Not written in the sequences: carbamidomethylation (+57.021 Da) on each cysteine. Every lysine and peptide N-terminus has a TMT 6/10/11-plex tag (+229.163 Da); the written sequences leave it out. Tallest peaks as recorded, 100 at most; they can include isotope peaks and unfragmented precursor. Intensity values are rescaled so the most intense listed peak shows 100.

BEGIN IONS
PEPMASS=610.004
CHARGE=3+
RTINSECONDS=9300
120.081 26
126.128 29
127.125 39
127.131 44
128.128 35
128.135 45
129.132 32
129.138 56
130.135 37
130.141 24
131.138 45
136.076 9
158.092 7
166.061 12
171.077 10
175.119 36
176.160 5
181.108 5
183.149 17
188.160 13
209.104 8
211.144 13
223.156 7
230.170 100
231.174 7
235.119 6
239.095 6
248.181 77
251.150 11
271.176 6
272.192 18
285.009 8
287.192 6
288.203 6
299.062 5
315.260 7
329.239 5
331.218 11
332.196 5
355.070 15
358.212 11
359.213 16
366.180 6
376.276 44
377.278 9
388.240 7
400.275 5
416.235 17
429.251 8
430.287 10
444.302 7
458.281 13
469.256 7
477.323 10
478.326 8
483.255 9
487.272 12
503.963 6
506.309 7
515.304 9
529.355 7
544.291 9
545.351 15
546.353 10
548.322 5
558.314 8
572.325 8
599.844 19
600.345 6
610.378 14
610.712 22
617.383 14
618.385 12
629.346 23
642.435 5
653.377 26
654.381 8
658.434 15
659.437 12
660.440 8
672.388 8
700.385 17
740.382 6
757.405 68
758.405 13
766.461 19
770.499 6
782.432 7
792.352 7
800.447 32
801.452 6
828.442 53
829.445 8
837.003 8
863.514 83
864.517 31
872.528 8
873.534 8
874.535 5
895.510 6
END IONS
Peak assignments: 175.119 y(1) +R, 288.203 y(2) +L, 506.309 y(4) +AF, 653.377 y(5) +F, 766.461 y(6) +L, 863.514 y(7) +P, 359.213 b(1) +E, 458.281 b(2) +V, 572.325 b(3) +N, 629.346 b(4) +G, 700.385 b(5) +A, 757.405 b(6) +G, 828.442 b(7) +A, 483.255 b(8)++ +H, 158.092 y(1)-NH3, 271.176 y(2)-NH3, 740.382 b(6)-NH3, 331.218 a(1), 430.287 a(2), 672.388 a(5), 800.447 a(7), 332.196 internal LFA, 358.212 internal PLF, 366.180 internal FAF, 429.251 internal PLFA, 120.081 imm F, 230.170 whole tag, 126.128 tag reporter, 127.125 tag reporter, 127.131 tag reporter, 128.128 tag reporter, 128.135 tag reporter, 129.132 tag reporter, 129.138 tag reporter, 130.135 tag reporter, 130.141 tag reporter, 131.138 tag reporter, 231.174 whole tag iso1, 654.381 y(5) iso1, 758.405 b(6) iso1, 801.452 a(7) iso1, 829.445 b(7) iso1, 864.517 y(7) iso1
Rank 1: EVNGAGAHPLFAFLR (90%)
Matched intensity: 63%
Bonds covered: 13 of 14
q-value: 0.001
Taxon: Homo sapiens
Measured neutral mass: 1826.990 Da
Residues whose order the peaks leave open: A12-F13

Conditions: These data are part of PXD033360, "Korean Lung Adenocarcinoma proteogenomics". In terms of species, the sample is from Homo sapiens. The peptides result from digestion with trypsin. MS/MS on Q Exactive, fragmentation by HCD.